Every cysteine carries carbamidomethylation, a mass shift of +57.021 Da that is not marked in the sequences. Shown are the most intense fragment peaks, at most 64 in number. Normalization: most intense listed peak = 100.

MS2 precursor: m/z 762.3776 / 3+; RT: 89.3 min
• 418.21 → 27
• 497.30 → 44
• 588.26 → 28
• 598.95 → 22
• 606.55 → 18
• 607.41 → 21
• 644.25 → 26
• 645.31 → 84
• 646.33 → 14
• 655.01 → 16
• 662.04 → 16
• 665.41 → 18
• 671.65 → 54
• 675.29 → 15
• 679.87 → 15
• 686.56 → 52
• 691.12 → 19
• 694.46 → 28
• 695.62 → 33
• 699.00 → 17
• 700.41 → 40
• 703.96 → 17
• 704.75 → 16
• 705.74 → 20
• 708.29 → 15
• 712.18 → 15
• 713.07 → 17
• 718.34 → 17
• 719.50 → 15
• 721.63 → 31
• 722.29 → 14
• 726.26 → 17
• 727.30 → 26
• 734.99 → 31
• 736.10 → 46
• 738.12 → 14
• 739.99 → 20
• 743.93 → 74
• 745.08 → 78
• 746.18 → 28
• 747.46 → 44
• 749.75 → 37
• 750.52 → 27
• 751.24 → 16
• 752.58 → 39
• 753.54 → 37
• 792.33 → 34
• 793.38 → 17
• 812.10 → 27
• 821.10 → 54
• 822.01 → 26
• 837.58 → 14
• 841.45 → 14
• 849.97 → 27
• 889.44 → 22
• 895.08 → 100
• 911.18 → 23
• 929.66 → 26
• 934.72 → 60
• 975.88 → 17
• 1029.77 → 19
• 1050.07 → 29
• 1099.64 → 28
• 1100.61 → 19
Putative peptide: VSPNVFSSASLEQFFGGLDQR, 99%
Modified residues: none
Precursor error: -0.6 ppm
Matched intensity: 33%
Cleavages seen: 9 of 20
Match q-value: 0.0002
Observed mass: 2284.111 Da
Stretches of unproven order: V1-S2, P3-V5, S7-A9, S10-L11, E12-F14, G17-L18, D19-R21
Annotation:
418.21	y3
497.30	b5
588.26	y5
598.95	y10^2
644.25	b6
645.31	y6
646.33	y6 M+1
699.00	y12^2
747.46	b14^2
792.33	y7
793.38	y7 M+1
821.10	b15^2
889.44	b9
895.08	y16^2
934.72	b18^2
1050.07	y19^2

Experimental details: Only two runs are present: one labelled as a control and one labelled 'PDSSalt', probably a salt treatment or a different sample type. Digestion: trypsin. Which fragmentation method? CID. The fragment scans are low resolution (about ±0.5 m/z).